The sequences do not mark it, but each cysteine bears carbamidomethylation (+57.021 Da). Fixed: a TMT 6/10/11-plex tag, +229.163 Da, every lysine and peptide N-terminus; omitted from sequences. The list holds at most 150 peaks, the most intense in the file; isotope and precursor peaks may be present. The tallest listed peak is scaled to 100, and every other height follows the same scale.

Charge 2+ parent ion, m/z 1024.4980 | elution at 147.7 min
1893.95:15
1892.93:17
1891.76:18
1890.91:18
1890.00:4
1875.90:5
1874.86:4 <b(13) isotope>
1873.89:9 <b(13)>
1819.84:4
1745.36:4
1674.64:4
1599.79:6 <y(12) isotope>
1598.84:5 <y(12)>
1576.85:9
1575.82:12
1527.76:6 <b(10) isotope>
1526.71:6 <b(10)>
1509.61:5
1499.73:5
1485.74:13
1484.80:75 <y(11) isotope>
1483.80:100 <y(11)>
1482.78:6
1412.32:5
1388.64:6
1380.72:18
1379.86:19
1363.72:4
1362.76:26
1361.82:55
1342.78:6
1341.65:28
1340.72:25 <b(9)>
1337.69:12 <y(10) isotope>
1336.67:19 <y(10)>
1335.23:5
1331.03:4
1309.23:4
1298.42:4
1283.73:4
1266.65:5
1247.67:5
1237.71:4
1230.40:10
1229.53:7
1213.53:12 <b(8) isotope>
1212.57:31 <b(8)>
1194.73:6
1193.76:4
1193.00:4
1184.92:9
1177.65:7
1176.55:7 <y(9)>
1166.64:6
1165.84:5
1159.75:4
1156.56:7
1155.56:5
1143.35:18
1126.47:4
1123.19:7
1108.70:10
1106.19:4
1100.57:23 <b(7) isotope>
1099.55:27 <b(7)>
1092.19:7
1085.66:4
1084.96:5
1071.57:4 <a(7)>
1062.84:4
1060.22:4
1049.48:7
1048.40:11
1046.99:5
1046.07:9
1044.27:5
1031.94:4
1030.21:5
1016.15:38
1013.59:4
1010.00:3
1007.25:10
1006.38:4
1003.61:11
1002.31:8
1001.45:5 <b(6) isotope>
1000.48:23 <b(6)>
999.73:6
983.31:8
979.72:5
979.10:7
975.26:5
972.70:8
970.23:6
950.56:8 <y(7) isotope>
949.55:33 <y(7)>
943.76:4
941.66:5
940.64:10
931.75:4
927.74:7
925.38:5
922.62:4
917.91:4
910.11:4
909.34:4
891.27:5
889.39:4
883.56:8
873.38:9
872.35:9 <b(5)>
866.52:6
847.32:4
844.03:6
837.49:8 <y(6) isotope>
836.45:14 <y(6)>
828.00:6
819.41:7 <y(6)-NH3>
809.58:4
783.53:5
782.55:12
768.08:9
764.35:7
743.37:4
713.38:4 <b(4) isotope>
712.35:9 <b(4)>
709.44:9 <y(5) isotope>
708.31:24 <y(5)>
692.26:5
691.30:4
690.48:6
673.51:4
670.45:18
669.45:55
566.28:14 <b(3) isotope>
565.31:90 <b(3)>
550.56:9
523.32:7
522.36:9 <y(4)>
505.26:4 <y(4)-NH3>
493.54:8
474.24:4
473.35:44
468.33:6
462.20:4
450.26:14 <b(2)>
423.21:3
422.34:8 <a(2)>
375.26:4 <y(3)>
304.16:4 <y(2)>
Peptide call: GYDFCQVLQWFAER [secure]
PTMs: only the fixed ones; Error: -0.5 ppm; Bond coverage: 12 of 13; Organism: Homo sapiens; Stretches of unproven order: G1-Y2

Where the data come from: The sample was obtained from Homo sapiens. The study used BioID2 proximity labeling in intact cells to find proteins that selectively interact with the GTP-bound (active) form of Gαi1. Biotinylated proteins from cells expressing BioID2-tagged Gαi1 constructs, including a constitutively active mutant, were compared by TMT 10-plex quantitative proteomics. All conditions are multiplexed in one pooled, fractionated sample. Proteins were proteolysed with trypsin. Spectra were recorded on Orbitrap Fusion using CID fragmentation. Fragments were measured at unit resolution, so match them within 0.5 m/z.